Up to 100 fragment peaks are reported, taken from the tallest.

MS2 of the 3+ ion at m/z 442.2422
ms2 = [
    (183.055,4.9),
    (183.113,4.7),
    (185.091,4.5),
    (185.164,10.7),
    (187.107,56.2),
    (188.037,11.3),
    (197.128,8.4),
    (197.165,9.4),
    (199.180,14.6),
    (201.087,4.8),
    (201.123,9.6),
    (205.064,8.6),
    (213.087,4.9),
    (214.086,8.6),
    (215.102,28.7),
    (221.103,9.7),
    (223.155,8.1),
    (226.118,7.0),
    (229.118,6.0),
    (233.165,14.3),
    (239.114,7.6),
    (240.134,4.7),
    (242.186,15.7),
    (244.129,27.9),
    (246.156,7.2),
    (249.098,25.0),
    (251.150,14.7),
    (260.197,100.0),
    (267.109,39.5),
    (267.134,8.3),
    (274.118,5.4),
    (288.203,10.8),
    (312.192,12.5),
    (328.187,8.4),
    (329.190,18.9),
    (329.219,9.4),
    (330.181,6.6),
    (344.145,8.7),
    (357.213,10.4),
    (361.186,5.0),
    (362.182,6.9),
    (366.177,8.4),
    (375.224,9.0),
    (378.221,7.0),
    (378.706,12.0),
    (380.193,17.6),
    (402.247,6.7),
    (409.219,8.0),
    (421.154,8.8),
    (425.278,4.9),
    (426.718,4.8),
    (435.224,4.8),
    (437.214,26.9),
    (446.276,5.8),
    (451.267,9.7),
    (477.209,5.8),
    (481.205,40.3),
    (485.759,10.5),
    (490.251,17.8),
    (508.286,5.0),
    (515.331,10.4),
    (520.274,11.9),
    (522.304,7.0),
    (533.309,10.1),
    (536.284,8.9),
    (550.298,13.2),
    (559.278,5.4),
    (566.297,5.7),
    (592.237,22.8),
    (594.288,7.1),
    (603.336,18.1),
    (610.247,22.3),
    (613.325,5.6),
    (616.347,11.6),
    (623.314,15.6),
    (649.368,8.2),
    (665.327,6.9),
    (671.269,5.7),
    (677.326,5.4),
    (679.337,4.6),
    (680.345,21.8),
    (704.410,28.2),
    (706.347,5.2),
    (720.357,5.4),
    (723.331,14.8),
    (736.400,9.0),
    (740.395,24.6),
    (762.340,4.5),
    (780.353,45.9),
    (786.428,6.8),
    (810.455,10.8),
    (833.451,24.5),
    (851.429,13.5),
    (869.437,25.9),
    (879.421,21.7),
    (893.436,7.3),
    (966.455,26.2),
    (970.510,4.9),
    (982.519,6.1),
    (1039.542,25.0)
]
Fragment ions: b2 187.107 | internal SVG-H2O 226.118 | y2-H2O 242.186 | internal SVG 244.129 | y2 260.197 | internal IDD 344.145 | y3-H2O 357.213 | internal IEH-H2O 362.182 | internal HID 366.177 | y3 375.224 | internal IEH 380.193 | y11³⁺ 409.219 | y7²⁺ 435.224 | internal GIEH 437.214 | internal HIDD 481.205 | y4 490.251 | y9²⁺ 520.274 | y5 603.336 | y11²⁺ 613.325 | y6 740.395 | y7-H2O 851.429 | y7 869.437 | y8 982.519 | y9 1039.542
Peptide: VSVGIEHIDDIK [very strong, 99%]
PTMs: none | Chemical formula: C58H97N15O20 | Precursor mass error: +1.0 ppm | Matched intensity: 37% | Bonds covered: 10 of 11 | Protein's organism: Chlorobaculum tepidum | Observed mass: 1323.705 Da | Order taken from the database: I11-K12

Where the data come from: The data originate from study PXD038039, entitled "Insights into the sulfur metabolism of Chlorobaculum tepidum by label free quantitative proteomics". Species of origin: Chlorobaculum tepidum TLS. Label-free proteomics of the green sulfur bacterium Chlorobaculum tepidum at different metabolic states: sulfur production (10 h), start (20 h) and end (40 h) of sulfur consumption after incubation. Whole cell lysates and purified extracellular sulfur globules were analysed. Sample conditions: material: whole cell lysate; time: 40 hours post incubation. The digest was prepared with trypsin. Precursor fragmentation: HCD.